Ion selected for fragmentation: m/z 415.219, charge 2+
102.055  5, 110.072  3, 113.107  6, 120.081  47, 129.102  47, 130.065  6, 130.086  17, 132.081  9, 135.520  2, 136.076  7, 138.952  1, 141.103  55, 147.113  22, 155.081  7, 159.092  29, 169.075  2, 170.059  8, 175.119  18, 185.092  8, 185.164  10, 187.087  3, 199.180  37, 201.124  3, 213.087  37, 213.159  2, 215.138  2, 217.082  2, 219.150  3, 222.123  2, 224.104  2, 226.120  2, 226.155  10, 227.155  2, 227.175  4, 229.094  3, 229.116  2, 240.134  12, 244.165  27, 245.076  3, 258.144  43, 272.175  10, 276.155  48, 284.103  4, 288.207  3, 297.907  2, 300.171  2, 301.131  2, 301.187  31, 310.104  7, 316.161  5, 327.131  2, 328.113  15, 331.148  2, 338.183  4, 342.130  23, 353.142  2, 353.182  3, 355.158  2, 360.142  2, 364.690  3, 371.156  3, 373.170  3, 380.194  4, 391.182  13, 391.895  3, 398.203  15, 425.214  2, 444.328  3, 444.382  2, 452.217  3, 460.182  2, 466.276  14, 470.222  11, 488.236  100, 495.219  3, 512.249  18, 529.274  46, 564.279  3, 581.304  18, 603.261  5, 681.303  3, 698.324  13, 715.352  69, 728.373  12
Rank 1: ILDPDEK
Confidence: 0.99
Mods: none | Molecular formula: C36H60N8O14 | Calculated monoisotopic mass: 828.4229 Da | Matched intensity: 37% | Precursor neutral mass: 828.423 Da | Residues the ladder does not order: none
Peak labels:
| m/z | ion |
|---|---|
| 102.055 | Imm-E |
| 129.102 | y1-H2O |
| 130.086 | y1-NH3 |
| 147.113 | y1 |
| 199.180 | a2 |
| 227.175 | b2 |
| 258.144 | y2-H2O |
| 276.155 | y2 |
| 328.113 | DPD internal |
| 342.130 | PDE internal |
| 373.170 | y3-H2O |
| 391.182 | y3 |
| 470.222 | y4-H2O |
| 488.236 | y4 |
| 603.261 | y5 |

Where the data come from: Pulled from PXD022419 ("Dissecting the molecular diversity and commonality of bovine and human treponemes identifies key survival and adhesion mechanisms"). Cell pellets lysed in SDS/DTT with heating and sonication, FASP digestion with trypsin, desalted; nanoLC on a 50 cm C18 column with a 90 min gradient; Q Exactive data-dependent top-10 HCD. The proteins were cleaved with trypsin. The instrument in this experiment was Q Exactive.